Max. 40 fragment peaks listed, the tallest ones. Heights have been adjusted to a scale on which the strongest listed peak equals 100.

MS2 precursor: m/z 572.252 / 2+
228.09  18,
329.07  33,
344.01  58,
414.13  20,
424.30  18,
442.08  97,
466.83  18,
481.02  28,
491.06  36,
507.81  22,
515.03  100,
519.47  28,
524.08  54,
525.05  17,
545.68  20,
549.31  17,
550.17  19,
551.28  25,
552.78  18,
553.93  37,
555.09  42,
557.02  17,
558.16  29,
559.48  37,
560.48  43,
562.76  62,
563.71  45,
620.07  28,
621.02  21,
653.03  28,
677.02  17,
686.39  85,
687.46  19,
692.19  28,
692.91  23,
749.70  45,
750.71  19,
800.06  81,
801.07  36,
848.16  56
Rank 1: [+42.0106]-SDVFEGYER
Estimated confidence: 0.99
Not ruled out: none in contention
Monoisotopic mass: 1142.4880 Da; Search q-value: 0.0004; Order not shown by the fragments: D2-V3, Y7-R9
Annotation: 344.01 (b3) | 491.06 (b4) | 507.81 (y8++) | 524.08 (y4) | 525.05 (y4 iso1) | 562.76 (p-H2O++) | 620.07 (b5) | 653.03 (y5) | 677.02 (b6) | 800.06 (y6) | 801.07 (y6 iso1)

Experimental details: The protein sample was treated with trypsin for digestion. Fragmentation: CID. MS2 resolution: low (0.5 m/z tolerance).